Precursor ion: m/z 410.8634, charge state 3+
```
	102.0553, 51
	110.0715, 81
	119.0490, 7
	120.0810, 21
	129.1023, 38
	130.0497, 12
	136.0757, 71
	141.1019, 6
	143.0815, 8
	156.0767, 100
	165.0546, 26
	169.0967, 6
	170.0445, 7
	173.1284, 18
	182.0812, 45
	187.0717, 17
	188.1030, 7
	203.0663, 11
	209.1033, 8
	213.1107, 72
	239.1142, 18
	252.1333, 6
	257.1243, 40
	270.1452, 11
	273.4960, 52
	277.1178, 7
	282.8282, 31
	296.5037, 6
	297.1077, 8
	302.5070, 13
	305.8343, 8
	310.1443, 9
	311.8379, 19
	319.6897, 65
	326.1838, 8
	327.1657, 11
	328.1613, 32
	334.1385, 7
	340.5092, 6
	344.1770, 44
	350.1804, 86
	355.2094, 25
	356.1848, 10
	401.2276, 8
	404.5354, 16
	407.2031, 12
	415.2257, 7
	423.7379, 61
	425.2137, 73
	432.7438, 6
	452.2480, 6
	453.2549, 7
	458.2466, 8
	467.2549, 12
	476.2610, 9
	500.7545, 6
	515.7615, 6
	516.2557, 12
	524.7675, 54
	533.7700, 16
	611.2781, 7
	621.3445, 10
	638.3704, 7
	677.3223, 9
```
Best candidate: NTKFEGEPATH
Probability correct: 99%
Modifications: none; Calculated monoisotopic mass: 1229.5677 Da; Error: +0.6 ppm; Share of listed intensity explained: 38%; Backbone bonds with an ion: 6 of 10; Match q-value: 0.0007; Measured neutral mass: 1229.568 Da; Peptide ends: one end was not made by the enzyme
Annotated peaks: y1 at 156.0767 | imm H at 110.0715 | y4 at 425.2137 | y4^2 at 213.1107 | imm E at 102.0553 | y2 at 257.1243 | y3 at 328.1613 | imm F at 120.0810 | y2-H2O at 239.1142 | y4-H2O at 407.2031 | int(PAT) at 270.1452 | b3-NH3 at 327.1657 | b6 at 677.3223 | b3-H2O at 326.1838 | a2 at 188.1030 | y6 at 611.2781 | int(FEG) at 334.1385 | int(PAT-H2O) at 252.1333

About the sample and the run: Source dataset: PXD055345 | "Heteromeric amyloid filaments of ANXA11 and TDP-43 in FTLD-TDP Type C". Organism: Homo sapiens. Recorded for this sample: material: prefrontal cortex, sarkosyl-insoluble filament extract; clinical group: FTLD-TDP type C; extract: sarkosyl-insoluble, chymotrypsin digest; fraction: 1. Enzyme: chymotrypsin. Instrument used: Q Exactive Plus. Fragmentation used: HCD.